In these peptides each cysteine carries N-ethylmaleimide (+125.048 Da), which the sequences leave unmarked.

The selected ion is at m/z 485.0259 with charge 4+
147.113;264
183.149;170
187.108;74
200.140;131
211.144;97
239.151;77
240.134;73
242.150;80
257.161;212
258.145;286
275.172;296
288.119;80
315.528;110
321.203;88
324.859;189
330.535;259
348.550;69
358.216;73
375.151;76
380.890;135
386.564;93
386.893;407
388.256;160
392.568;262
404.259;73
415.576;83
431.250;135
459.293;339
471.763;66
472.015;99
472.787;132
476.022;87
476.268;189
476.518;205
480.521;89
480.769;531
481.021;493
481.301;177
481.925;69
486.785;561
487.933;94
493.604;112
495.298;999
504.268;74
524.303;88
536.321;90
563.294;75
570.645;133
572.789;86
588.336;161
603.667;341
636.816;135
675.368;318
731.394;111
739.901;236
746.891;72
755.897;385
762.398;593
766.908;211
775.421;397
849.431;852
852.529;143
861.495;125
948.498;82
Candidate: KVAKPNTIHVSSSEAIQK, high, 99%
Mods: none; Precursor mass error: +0.2 ppm; Bonds covered: 13 of 17; Source protein: Smallminded, isoform A (smid, Q9VS62); Residues: 175-192; Observed mass: 1936.074 Da
Fragment matches:
y1	147.11
internal VS	187.11
internal AK	200.14
b2-NH3	211.14
internal IQ	242.15
y2-H2O	257.16
y2-NH3	258.15
y2	275.17
internal SEA	288.12
b9(3+)	330.54
internal SSEA	375.15
y3	388.26
b11(3+)	392.57
y4	459.29
precursor-H2O(4+)	480.52
precursor-NH3(4+)	480.77
precursor-NH3(4+) M+1	481.02
b9-NH3(2+)	486.79
b14(3+)	493.60
b9(2+)	495.30
y14(3+)	504.27
b10-NH3(2+)	536.32
internal PNTIH	563.29
y16(3+)	570.65
y5	588.34
y17(3+)	603.67
y6	675.37
b14-NH3(2+)	731.39
b14(2+)	739.90
y14-H2O(2+)	746.89
y14(2+)	755.90
y7	762.40
b15-NH3(2+)	766.91
b15(2+)	775.42
y8	849.43
b8	852.53
y9	948.50

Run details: The sample comes from Drosophila melanogaster. Conditions of this sample: strain: S2R+; material: cells; genotype: control knockdown (lacZ dsRNA). Proteins were digested with trypsin. The mass spectrometer used was Q Exactive Plus, with HCD as the fragmentation method.